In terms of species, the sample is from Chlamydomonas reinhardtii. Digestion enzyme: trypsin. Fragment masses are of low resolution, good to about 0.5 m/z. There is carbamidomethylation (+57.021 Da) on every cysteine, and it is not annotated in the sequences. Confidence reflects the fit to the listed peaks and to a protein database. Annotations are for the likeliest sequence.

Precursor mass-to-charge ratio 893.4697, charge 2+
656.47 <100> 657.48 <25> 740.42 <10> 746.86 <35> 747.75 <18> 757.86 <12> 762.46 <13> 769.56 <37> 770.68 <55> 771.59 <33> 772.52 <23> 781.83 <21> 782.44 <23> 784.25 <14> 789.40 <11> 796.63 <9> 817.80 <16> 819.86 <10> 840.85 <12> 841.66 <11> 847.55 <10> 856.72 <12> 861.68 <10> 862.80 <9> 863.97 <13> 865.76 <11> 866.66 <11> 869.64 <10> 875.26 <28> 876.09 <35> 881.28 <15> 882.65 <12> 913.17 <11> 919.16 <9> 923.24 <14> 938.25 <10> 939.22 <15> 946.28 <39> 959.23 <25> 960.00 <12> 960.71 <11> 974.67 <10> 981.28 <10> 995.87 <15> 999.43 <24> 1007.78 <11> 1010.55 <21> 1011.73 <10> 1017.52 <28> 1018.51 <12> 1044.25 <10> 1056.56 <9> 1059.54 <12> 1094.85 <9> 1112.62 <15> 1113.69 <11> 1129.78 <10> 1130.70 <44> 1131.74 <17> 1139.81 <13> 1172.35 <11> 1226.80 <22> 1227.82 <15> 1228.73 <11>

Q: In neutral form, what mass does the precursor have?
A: In daltons, 1784.925, from (m/z − 1.00728) × 2.

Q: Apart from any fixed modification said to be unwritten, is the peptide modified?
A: No, nothing to report.

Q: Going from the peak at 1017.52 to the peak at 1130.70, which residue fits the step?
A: It works out to 113.18, which fits leucine or isoleucine (L/I) (residue mass 113.08).

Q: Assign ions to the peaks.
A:
- y6, 656.47
- y7 +L, 769.56
- y8 +L, 882.65
- y10 +EQ, 1139.81
- y11 +S, 1226.80
- b9, 1017.52
- b10 +L, 1130.70
- b10-H2O, 1112.62
- y6 iso1, 657.48
- b9 iso1, 1018.51
- b10-H2O iso1, 1113.69
- b10 iso1, 1131.74
- y11 iso1, 1227.82

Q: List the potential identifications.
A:
* EIEGMSEQLLPALVEK, probability 0.99

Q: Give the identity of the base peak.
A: The annotation at m/z 656.47 is y6, which stands for the last 6 residues (PALVEK), charge 1+.

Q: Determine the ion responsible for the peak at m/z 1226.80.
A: You are looking at y11 at m/z 1226.80, which corresponds to the last 11 residues (SEQLLPALVEK), charge 1+.